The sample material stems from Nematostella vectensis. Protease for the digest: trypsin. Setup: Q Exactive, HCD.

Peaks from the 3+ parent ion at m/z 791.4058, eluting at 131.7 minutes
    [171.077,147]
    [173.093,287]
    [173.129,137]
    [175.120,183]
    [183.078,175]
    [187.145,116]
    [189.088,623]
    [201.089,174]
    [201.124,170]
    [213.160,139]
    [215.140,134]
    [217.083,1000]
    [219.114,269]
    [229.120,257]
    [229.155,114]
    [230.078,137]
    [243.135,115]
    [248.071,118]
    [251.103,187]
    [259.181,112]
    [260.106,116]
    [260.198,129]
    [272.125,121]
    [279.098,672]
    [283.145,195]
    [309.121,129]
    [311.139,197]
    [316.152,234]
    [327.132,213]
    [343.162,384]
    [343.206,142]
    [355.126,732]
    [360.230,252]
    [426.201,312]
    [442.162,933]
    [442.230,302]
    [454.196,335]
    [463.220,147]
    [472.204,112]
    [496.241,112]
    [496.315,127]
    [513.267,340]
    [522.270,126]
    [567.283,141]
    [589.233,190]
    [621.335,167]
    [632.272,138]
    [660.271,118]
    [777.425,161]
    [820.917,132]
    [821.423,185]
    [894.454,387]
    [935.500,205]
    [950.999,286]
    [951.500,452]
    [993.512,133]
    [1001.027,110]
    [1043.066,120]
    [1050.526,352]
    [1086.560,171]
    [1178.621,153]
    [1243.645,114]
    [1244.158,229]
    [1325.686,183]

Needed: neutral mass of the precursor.
Multiplying (m/z − 1.00728) by 3 gives a neutral mass of 2371.196 Da.

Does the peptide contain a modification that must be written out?
No modification to report.

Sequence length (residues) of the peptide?
The peptide has 22 residues.

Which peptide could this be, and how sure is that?
EAGDVLFTDVFKDGTGVVEFAR (0.99)

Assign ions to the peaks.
{"a2": 173.093, "y1": 175.120, "b2-H2O": 183.078, "b2": 201.089, "int(GDV)": 272.125, "int(TDV)": 316.152, "int(AGDV)": 343.162, "b4-H2O": 355.126, "int(VLF)": 360.230, "b5-H2O": 454.196, "int(FTDV)": 463.220, "b5": 472.204, "y4": 522.270, "b6-H2O": 567.283, "y5": 621.335, "y7": 777.425, "y15++": 820.917, "y15++ iso1": 821.423, "y16++": 894.454, "y9": 935.500, "y17++": 950.999, "y17++ iso1": 951.500, "y10": 1050.526, "y20++": 1086.560, "y11": 1178.621, "y12": 1325.686}

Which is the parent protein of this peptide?
RRM domain-containing protein (NEMVEDRAFT_v1g202761, A7RVI6), residues 118 to 139.